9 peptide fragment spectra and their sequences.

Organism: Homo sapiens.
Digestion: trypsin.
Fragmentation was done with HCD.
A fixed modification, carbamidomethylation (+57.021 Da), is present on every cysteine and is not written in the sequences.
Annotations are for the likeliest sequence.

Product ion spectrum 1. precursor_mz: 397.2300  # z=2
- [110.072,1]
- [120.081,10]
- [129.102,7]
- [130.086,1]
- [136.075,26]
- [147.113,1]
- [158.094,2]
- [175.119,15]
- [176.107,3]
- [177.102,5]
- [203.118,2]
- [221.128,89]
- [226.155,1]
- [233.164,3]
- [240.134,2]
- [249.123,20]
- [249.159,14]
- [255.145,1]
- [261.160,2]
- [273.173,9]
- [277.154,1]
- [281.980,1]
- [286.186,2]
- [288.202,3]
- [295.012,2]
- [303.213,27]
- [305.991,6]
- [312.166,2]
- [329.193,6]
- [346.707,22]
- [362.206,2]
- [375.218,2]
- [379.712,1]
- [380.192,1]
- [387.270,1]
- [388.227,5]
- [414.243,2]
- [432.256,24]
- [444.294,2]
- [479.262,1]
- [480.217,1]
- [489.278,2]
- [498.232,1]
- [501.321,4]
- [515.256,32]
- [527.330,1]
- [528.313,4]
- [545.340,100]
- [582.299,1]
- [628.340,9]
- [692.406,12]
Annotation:
* 175.12 = y1 +R
* 303.21 = y2 +K
* 432.26 = y3 +E
* 545.34 = y4 +L
* 273.17 = y4 2+
* 692.41 = y5 +F
* 346.71 = y5 2+
* 249.12 = b2 +TF
* 362.21 = b3 +L
* 158.09 = y1-NH3
* 286.19 = y2-NH3
* 414.24 = y3-H2O
* 527.33 = y4-H2O
* 528.31 = y4-NH3
* 221.13 = a2
* 388.23 = precursor-H2O 2+
* 233.16 = int. FL-CO
* 261.16 = int. FL
* 120.08 = F immonium
First choice: TFLEKR
How sure: 0.99
Intensity explained: 71%

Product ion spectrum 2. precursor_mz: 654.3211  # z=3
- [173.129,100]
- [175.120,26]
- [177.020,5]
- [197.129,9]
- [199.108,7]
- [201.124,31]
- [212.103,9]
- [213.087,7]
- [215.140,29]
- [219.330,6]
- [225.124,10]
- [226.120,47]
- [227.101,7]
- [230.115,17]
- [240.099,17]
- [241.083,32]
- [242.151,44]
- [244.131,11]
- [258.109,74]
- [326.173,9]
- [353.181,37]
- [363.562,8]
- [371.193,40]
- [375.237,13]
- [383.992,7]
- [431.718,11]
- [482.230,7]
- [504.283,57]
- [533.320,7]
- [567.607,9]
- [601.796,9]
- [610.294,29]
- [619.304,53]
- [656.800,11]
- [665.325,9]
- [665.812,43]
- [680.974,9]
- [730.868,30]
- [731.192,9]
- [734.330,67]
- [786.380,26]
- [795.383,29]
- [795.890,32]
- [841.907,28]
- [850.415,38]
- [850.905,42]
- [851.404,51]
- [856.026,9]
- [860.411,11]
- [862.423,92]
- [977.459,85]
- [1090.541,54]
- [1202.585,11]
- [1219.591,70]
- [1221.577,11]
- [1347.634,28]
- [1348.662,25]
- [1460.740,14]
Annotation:
* 175.12 = y1 +R
* 375.24 = y3 +SL
* 504.28 = y4 +E
* 619.30 = y5 +D
* 734.33 = y6 +D
* 862.42 = y7 +K
* 431.72 = y7 2+
* 977.46 = y8 +D
* 1090.54 = y9 +L
* 1219.59 = y10 +E
* 610.29 = y10 2+
* 1347.63 = y11 +Q
* 1460.74 = y12 +I
* 730.87 = y12 2+
* 795.38 = y13 2+ +E
* 244.13 = b2 +(carb)-SI
* 665.33 = y11-H2O 2+
* 665.81 = y11-NH3 2+
* 786.38 = y13-H2O 2+
* 850.42 = y14-H2O 2+
* 850.91 = y14-NH3 2+
* 226.12 = b2-H2O
* 173.13 = int. SL-CO
* 201.12 = int. SL
* 230.12 = int. QE-CO
* 240.10 = int. QE-H2O
* 242.15 = int. IQ
* 258.11 = int. QE
* 353.18 = int. IQE-H2O
* 371.19 = int. IQE
* 795.89 = y13 2+ 13C
* 851.40 = y14-NH3 2+ 13C
First choice: (carb)-SIQEIQELDKDDESLR
How sure: 0.99
Intensity explained: 81%
Source protein: Rho GDP-dissociation inhibitor 1 (ARHGDIA, P52565)

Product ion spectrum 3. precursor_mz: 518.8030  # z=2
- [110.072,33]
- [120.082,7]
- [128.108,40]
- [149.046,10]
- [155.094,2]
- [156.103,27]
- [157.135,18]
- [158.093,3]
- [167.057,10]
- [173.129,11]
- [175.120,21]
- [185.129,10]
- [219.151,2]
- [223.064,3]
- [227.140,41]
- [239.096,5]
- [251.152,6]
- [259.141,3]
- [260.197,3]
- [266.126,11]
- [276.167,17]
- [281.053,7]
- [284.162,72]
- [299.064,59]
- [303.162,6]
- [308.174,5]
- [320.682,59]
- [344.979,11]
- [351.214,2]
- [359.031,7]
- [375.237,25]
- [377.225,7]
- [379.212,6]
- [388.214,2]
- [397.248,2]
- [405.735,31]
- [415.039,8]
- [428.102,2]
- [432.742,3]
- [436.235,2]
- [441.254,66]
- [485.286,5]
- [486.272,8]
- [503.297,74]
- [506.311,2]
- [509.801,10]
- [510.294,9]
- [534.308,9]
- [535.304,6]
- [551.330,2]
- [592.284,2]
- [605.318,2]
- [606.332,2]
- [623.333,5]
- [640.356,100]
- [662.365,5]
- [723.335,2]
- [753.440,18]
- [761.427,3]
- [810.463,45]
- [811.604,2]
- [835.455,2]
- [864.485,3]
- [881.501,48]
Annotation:
* 175.12 = y1 +R
* 276.17 = y2 +T
* 375.24 = y3 +V
* 503.30 = y4 +Q
* 640.36 = y5 +H
* 320.68 = y5 2+
* 753.44 = y6 +L
* 377.23 = y6 2+
* 810.46 = y7 +G
* 405.74 = y7 2+
* 881.50 = y8 +A
* 441.25 = y8 2+
* 156.10 = b1 +(ac)-L
* 227.14 = b2 +A
* 284.16 = b3 +G
* 397.25 = b4 +L
* 534.31 = b5 +H
* 662.37 = b6 +Q
* 158.09 = y1-NH3
* 259.14 = y2-NH3
* 485.29 = y4-H2O
* 486.27 = y4-NH3
* 623.33 = y5-NH3
* 432.74 = y8-NH3 2+
* 128.11 = a1
* 506.31 = a5
* 509.80 = precursor-H2O 2+
* 251.15 = int. LH
* 266.13 = int. HQ
* 308.17 = int. GLH
* 379.21 = int. LHQ
* 436.24 = int. GLHQ
* 110.07 = H immonium
First choice: (ac)-LAGLHQVTR
How sure: 0.99
Intensity explained: 79%
Source protein: Ribonuclease P protein subunit p25 (RPP25, Q9BUL9)

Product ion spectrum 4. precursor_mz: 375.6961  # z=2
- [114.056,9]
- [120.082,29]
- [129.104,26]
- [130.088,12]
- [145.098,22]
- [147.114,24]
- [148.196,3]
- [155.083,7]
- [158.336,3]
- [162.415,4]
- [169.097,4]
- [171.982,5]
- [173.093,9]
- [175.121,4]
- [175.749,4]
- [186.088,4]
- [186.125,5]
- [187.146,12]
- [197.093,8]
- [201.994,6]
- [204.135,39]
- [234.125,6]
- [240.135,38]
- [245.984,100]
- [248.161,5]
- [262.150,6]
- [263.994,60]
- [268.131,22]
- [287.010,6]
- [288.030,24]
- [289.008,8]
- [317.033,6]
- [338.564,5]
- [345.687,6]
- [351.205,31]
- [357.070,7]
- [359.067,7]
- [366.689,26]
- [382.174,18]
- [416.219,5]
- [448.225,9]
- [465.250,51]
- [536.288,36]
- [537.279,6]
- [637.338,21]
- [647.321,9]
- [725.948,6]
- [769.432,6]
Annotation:
* 147.11 = y1 +K
* 204.14 = y2 +G
* 351.21 = y3 +F
* 465.25 = y4 +N
* 536.29 = y5 +A
* 637.34 = y6 +T
* 114.06 = b1 +(ac)-A
* 129.10 = y1-H2O
* 130.09 = y1-NH3
* 186.13 = y2-H2O
* 448.23 = y4-NH3
* 197.09 = b2-H2O
* 268.13 = b3-H2O
* 382.17 = b4-H2O
* 366.69 = precursor-H2O 2+
* 145.10 = int. TA-CO
* 155.08 = int. TA-H2O
* 173.09 = int. TA
* 186.09 = int. AN
* 120.08 = F immonium
First choice: (ac)-ATANFGK
How sure: 0.99
Intensity explained: 53%
Source protein: Kinesin-like protein KIF2A (KIF2A, O00139)

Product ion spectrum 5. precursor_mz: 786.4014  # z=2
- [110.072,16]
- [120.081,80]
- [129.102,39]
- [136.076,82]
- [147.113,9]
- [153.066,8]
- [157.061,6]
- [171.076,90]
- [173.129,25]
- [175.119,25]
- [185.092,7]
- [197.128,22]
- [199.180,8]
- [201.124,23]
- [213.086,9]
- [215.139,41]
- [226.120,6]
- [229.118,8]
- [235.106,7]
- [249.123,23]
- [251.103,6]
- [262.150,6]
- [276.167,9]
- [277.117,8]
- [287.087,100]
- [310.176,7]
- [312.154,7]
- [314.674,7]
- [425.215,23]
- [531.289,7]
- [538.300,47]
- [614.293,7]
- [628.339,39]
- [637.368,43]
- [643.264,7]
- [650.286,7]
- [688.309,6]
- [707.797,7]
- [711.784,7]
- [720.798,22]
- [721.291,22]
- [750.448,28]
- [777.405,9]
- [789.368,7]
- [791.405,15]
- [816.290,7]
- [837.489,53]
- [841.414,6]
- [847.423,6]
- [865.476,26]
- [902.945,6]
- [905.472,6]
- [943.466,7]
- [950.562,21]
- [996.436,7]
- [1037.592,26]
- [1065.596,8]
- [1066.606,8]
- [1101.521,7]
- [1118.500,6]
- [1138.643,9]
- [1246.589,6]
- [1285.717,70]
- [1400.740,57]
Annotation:
* 175.12 = y1 +R
* 262.15 = y2 +S
* 425.22 = y3 +Y
* 538.30 = y4 +L
* 637.37 = y5 +V
* 750.45 = y6 +L
* 837.49 = y7 +S
* 950.56 = y8 +L
* 1037.59 = y9 +S
* 1138.64 = y10 +T
* 1285.72 = y11 +F
* 1400.74 = y12 +D
* 287.09 = b2 +(ac)-ED
* 777.41 = precursor-H2O 2+
* 173.13 = int. SL-CO
* 201.12 = int. SL
* 249.12 = int. FT
* 251.10 = int. YS
* 120.08 = F immonium
* 136.08 = Y immonium
First choice: (ac)-EDFTSLSLVLYSR
How sure: 0.99
Intensity explained: 57%
Source protein: Vitamin D-binding protein (GC, P02774)

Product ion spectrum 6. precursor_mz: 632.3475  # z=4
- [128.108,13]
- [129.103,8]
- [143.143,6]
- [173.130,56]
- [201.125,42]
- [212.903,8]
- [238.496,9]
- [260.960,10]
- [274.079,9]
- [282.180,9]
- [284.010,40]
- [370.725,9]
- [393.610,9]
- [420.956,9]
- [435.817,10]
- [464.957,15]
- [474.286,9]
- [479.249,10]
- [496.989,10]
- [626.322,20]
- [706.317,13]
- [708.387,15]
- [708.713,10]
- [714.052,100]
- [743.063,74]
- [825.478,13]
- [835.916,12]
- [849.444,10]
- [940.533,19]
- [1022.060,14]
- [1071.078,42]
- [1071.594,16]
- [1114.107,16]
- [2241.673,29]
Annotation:
* 479.25 = y5
* 626.32 = y6 +F
* 825.48 = y14 2+
* 940.53 = y16 2+ +TE
* 1022.06 = y17 2+ +Y
* 714.05 = y18 3+ +P
* 1114.11 = y19 2+ +S
* 743.06 = y19 3+
* 201.13 = b2 +VT
* 129.10 = y1-H2O
* 849.44 = y8-H2O
* 282.18 = b3-H2O
* 173.13 = a2
First choice: VTVSPYTEIHLKKYQIFSGTSK
How sure: 0.90
Intensity explained: 56%
Source protein: N-myc-interactor (NMI, Q13287)

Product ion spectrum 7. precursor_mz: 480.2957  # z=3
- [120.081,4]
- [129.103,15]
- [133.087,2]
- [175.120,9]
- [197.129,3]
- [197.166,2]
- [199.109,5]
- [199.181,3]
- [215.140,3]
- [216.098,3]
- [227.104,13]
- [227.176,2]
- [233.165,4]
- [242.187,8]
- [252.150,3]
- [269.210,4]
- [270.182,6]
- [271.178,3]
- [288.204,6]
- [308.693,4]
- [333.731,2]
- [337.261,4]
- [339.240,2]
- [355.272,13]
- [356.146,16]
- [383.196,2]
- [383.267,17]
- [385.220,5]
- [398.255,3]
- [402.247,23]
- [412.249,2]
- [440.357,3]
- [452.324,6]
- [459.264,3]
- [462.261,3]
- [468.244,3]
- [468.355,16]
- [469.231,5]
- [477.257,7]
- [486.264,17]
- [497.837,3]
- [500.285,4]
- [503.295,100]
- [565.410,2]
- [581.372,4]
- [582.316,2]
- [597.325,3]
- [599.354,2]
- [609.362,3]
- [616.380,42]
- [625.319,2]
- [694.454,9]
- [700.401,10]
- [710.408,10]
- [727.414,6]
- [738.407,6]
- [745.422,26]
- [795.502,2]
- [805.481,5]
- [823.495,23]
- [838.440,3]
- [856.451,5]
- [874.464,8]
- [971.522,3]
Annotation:
* 175.12 = y1 +R
* 288.20 = y2 +L
* 402.25 = y3 +N
* 503.30 = y4 +T
* 252.15 = y4 2+
* 616.38 = y5 +I
* 308.69 = y5 2+
* 745.42 = y6 +E
* 874.46 = y7 +E
* 971.52 = y8 +P
* 486.26 = y8 2+
* 599.35 = y10 2+ +IL
* 242.19 = b2 +LK
* 355.27 = b3 +I
* 468.36 = b4 +L
* 565.41 = b5 +P
* 694.45 = b6 +E
* 823.50 = b7 +E
* 412.25 = b7 2+
* 271.18 = y2-NH3
* 385.22 = y3-NH3
* 727.41 = y6-H2O
* 856.45 = y7-H2O
* 477.26 = y8-H2O 2+
* 337.26 = b3-H2O
* 805.48 = b7-H2O
* 440.36 = a4
* 795.50 = a7
* 197.13 = int. IT-H2O
* 199.11 = int. PE-CO
* 199.18 = int. IL-CO
* 215.14 = int. IT
* 216.10 = int. TN
* 227.10 = int. PE
* 227.18 = int. IL
* 356.15 = int. PEE
* 452.32 = int. KILP
* 469.23 = int. LPEE
First choice: LKILPEEITNLR
How sure: 0.98
Intensity explained: 77%
Source protein: Leucine-rich repeat-containing protein 40 (LRRC40, Q9H9A6)

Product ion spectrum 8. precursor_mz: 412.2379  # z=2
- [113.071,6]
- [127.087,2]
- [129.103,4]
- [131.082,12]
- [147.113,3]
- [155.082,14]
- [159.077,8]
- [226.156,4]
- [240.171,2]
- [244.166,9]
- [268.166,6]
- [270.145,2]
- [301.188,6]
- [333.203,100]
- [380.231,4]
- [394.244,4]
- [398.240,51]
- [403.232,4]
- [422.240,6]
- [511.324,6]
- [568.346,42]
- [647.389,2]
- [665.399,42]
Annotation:
* 147.11 = y1 +K
* 244.17 = y2 +P
* 301.19 = y3 +G
* 398.24 = y4 +P
* 511.32 = y5 +L
* 568.35 = y6 +G
* 665.40 = y7 +P
* 333.20 = y7 2+
* 159.08 = b2 +GT
* 129.10 = y1-H2O
* 226.16 = y2-H2O
* 380.23 = y4-H2O
* 131.08 = a2
* 403.23 = precursor-H2O 2+
* 127.09 = int. PG-CO
* 155.08 = int. PG
* 268.17 = int. PGL
* 422.24 = int. PGLPG
First choice: GTPGLPGPK
How sure: 0.99
Intensity explained: 95%
Source protein: Scavenger receptor class A member 5 (SCARA5, Q6ZMJ2)

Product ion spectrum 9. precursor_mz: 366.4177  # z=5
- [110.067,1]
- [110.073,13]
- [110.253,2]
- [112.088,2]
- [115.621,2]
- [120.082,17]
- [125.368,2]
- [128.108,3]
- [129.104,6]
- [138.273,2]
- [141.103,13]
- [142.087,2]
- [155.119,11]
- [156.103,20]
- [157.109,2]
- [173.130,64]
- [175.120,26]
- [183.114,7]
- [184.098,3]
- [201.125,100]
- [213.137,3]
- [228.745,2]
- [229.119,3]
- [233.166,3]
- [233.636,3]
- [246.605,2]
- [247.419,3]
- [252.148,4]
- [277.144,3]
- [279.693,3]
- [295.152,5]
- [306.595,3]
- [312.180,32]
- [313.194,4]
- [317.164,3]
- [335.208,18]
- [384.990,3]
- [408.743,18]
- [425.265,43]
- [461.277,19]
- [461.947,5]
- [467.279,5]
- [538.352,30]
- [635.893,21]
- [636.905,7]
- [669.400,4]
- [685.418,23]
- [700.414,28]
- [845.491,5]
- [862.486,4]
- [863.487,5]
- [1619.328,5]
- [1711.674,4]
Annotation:
* 175.12 = y1 +R
* 312.18 = y2 +H
* 425.27 = y3 +L
* 213.14 = y3 2+
* 538.35 = y4 +L
* 685.42 = y5 +F
* 635.89 = y10 2+
* 700.41 = y11 2+ +E
* 467.28 = y11 3+
* 229.12 = b2 +DI
* 157.11 = y1-H2O
* 295.15 = y2-NH3
* 201.13 = a2
* 110.07 = H immonium
* 112.09 = R-NH3 immonium
* 120.08 = F immonium
First choice: DITVESKRTIFLLHR
How sure: 0.99
Intensity explained: 57%
Source protein: Translin-associated protein X (TSNAX, Q99598)